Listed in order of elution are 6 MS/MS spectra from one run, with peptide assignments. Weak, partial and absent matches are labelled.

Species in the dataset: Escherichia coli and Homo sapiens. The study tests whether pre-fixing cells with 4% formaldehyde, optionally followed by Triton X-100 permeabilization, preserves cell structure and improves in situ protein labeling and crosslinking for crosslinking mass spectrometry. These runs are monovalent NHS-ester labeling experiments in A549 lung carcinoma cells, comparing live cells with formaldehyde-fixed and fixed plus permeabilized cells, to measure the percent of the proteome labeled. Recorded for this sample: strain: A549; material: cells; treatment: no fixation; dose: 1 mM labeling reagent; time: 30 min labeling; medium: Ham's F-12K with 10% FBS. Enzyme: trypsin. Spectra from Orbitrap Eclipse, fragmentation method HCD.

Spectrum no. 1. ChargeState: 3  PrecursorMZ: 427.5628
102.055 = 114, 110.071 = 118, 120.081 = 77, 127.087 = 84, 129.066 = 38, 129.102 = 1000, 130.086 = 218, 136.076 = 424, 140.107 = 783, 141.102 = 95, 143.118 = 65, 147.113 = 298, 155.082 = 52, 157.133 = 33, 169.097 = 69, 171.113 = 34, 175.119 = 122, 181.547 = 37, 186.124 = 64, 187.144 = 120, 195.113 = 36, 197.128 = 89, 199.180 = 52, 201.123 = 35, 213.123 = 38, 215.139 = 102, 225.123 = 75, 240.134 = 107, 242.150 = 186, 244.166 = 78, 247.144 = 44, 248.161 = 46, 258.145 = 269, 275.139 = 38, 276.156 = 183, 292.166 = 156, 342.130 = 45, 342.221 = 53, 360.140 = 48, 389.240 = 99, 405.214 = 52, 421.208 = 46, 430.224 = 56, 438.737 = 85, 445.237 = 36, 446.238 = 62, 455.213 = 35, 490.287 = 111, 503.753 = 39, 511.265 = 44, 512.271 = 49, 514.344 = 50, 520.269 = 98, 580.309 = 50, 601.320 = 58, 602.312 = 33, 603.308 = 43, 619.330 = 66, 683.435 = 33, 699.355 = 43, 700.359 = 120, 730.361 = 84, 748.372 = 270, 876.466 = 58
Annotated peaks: y1 = 147.113, y2 = 276.156, y3 = 389.240, y4 = 490.287, y5 = 619.330, y6 = 748.372, y7 = 876.466, y7 2+ = 438.737, y8 2+ = 520.269, b2 = 242.150, b3 = 405.214, y1-H2O = 129.102, y1-NH3 = 130.086, y2-H2O = 258.145, y5-H2O = 601.320, y6-H2O = 730.361, y7-NH3 2+ = 430.224, y8-H2O 2+ = 511.265, b2-NH3 = 225.123, int EET-H2O = 342.130, int EET = 360.140, int YKE = 421.208, E immonium = 102.055, Y immonium = 136.076
ID: GK[Propionyl]YKEETIEK
ID confidence: 90%
Runners-up: none
Modifications: propionylation on K2
Calculated mass: 1279.6660 Da
Share of listed intensity explained: 55%
Bond coverage: 8 of 9

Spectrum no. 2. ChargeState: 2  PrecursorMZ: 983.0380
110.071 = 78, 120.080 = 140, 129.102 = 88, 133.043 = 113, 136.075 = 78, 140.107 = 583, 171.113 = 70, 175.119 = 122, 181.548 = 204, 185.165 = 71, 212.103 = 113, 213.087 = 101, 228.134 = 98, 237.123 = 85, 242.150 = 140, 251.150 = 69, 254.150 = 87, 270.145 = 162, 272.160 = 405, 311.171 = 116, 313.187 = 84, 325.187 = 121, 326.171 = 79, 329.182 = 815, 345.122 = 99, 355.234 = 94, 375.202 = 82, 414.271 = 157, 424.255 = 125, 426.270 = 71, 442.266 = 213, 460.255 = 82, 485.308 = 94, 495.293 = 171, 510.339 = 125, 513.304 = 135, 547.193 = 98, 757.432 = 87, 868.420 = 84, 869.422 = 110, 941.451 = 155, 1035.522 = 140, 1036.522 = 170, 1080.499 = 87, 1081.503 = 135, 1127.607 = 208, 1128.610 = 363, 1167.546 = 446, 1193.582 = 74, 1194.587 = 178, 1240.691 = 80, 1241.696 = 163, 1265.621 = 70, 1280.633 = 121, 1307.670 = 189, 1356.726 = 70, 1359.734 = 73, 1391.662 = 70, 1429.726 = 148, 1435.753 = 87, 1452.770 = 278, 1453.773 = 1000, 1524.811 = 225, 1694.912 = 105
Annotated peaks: y4 = 510.339, y9 = 1127.607, y10 = 1240.691, y12 = 1452.770, b2 = 272.160, b3 = 329.182, b4 = 442.266, b5 = 513.304, y1-H2O = 129.102, y12-NH3 = 1435.753, b2-H2O = 254.150, b3-H2O = 311.171, b4-H2O = 424.255, b5-H2O = 495.293, a4 = 414.271, a5 = 485.308, int GLA = 242.150, int PDL = 326.171, int K[Propionyl]GL = 355.234, int K[Propionyl]GLA = 426.270, H immonium = 110.071, Y immonium = 136.075
ID: SK[Propionyl]GLAPDLPEDLYHLIK
ID confidence: 40%
Runners-up: none

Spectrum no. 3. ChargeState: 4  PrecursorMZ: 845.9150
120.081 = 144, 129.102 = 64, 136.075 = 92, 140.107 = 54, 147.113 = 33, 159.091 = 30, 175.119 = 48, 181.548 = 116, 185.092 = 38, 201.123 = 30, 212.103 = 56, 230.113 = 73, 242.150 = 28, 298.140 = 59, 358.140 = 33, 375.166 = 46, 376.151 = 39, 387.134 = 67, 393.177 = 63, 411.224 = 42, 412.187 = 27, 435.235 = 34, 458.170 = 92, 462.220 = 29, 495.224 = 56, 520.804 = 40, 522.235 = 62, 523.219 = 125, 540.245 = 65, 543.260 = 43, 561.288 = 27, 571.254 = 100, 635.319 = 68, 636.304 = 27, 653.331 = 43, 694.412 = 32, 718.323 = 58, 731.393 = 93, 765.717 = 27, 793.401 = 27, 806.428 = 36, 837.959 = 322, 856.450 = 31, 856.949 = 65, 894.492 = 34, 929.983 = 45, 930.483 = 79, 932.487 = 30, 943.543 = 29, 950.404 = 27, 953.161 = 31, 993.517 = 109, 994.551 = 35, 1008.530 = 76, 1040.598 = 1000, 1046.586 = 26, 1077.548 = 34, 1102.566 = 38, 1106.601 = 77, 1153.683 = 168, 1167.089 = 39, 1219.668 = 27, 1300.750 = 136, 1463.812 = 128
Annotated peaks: y1 = 175.119, y10 = 994.551, y15 2+ = 806.428, y16 2+ = 856.949, y17 2+ = 930.483, y19 2+ = 1008.530, y21 2+ = 1102.566, y22 2+ = 1167.089, F immonium = 120.081, Y immonium = 136.075, W immonium = 159.091
ID: WGDAGAEYVVESTGVFTTMEK[Carbamidomethyl]AGAHLQGGAKR
ID confidence: 15%
Runners-up: WGDAGAEYVVESTGVFTTMEKAGAHLQGGAK[Carbamidomethyl]R (10%)
Localization is not certain.

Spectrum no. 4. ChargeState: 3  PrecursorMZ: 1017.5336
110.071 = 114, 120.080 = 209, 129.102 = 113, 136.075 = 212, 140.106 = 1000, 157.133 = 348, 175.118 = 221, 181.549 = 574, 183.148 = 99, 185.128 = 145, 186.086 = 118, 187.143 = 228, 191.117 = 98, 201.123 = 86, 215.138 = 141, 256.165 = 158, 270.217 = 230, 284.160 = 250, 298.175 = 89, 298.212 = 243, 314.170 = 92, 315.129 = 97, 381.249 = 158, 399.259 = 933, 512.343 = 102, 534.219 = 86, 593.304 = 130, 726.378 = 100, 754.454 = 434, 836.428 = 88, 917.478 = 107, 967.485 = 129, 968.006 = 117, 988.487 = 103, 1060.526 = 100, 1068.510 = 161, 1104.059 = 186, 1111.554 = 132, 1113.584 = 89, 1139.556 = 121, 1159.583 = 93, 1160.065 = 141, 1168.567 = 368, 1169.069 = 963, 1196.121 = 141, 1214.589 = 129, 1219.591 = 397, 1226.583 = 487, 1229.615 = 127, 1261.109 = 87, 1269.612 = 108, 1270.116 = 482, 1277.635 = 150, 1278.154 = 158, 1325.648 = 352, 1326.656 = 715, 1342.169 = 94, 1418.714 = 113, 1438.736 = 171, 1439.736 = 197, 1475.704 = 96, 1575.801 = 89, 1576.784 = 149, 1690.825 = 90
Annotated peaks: y1 = 175.118, y9 = 967.485, y11 = 1139.556, y14 = 1438.736, y15 = 1575.801, y16 = 1690.825, y19 2+ = 988.487, y22 2+ = 1169.069, y23 2+ = 1219.591, y24 2+ = 1270.116, y25 2+ = 1326.656, y26 2+ = 1418.714, b2 = 215.138, b3 = 399.259, b4 = 512.343, b21 2+ = 1159.583, y22-H2O 2+ = 1160.065, y24-H2O 2+ = 1261.109, b3-H2O = 381.249, a2 = 187.143, int VT = 201.123, int LK[Propionyl]-CO = 270.217, int LK[Propionyl] = 298.212, int PTYGD = 534.219, H immonium = 110.071, Y immonium = 136.075, y14 iso1 = 1439.736
ID: TLK[Propionyl]LTTPTYGDLN[Deamidated]HLVSATM[Oxidation]SGVTTSLR
ID confidence: 35%
Runners-up: none

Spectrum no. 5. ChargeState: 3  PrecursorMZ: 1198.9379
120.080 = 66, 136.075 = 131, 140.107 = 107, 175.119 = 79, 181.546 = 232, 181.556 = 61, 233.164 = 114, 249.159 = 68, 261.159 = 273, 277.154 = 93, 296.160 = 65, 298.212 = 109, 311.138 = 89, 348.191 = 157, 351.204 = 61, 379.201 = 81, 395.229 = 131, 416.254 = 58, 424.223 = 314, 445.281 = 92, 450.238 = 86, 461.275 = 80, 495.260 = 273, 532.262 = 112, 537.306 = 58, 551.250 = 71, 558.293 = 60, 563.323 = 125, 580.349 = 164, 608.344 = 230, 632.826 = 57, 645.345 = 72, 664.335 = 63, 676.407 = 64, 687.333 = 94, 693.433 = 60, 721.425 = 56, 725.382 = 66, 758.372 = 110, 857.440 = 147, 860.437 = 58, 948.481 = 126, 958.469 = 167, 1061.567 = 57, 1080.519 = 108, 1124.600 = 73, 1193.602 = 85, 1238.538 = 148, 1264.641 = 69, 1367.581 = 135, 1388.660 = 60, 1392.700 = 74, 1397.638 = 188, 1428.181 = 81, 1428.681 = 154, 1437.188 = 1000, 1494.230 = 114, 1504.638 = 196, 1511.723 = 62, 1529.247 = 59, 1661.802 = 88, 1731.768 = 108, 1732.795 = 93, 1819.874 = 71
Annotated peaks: y1 = 175.119, y4 = 532.262, y5 = 645.345, y7 = 860.437, y10 = 1238.538, y11 = 1367.581, y12 = 1504.638, y14 = 1731.768, y23 2+ = 1388.660, y24 2+ = 1437.188, y26 2+ = 1529.247, b2 = 261.159, b3 = 424.223, b4 = 537.306, b5 = 608.344, b6 = 721.425, y24-H2O 2+ = 1428.181, y24-NH3 2+ = 1428.681, a2 = 233.164, a5 = 580.349, a6 = 693.433, int YL-CO = 249.159, int YL = 277.154, int PPT = 296.160, int LAL = 298.212, int FY = 311.138, int YLA = 348.191, int PPTV = 395.229, int YLAL = 461.275, int FYLA = 495.260, int PPTVY = 558.293, int PPTVYE = 687.333, F immonium = 120.080, Y immonium = 136.075
ID: LFYLALPPTVYEAVTK[Propionyl]NIHESC[Carbamidomethyl]MSQIGWNR with an M+1 precursor
ID confidence: 40%
Runners-up: none

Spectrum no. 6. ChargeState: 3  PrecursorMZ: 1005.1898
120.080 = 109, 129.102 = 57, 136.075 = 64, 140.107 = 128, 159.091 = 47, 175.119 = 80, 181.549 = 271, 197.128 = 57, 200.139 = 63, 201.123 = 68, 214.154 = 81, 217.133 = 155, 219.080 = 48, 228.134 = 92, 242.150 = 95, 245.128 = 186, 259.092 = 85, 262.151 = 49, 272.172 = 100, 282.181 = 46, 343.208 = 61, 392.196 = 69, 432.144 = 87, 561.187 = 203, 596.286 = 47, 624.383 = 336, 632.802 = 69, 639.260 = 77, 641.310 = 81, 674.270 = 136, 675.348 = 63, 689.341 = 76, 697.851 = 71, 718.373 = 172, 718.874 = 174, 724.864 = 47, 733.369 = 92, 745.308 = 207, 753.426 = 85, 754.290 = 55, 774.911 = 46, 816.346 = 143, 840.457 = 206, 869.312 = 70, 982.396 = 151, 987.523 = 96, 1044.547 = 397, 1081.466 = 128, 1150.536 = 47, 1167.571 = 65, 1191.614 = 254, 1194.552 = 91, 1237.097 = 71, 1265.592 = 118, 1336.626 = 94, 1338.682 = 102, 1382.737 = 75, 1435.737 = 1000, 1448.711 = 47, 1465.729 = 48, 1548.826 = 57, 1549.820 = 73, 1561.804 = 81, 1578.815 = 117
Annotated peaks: y1 = 175.119, y2 = 272.172, y3 = 343.208, y6 = 624.383, y7 = 753.426, y8 = 840.457, y9 = 987.523, y10 = 1044.547, y11 = 1191.614, y12 = 1338.682, y13 = 1435.737, y13 2+ = 718.373, y14 = 1548.826, y14 2+ = 774.911, b2 = 242.150, b10 = 1167.571, b11 2+ = 641.310, b12 2+ = 697.851, b13 = 1465.729, b13 2+ = 733.369, b14 = 1578.815, b10-NH3 = 1150.536, b11-NH3 2+ = 632.802, b12-NH3 2+ = 689.341, b13-NH3 = 1448.711, a2 = 214.154, int LN-CO = 200.139, int PF-CO = 217.133, int LN = 228.134, int PF = 245.128, int ALP = 282.181, int PFF = 392.196, int PFFGF = 596.286, F immonium = 120.080, Y immonium = 136.075, y13 2+ iso1 = 718.874, y14 iso1 = 1549.820
ID: QLDSYKN[Deamidated]GFLNLALPFFGFSEPLAAPR
ID confidence: 90%
Runners-up: none
Modifications: deamidation on N7
Calculated mass: 3012.5385 Da
Share of listed intensity explained: 65%
Bond coverage: 16 of 26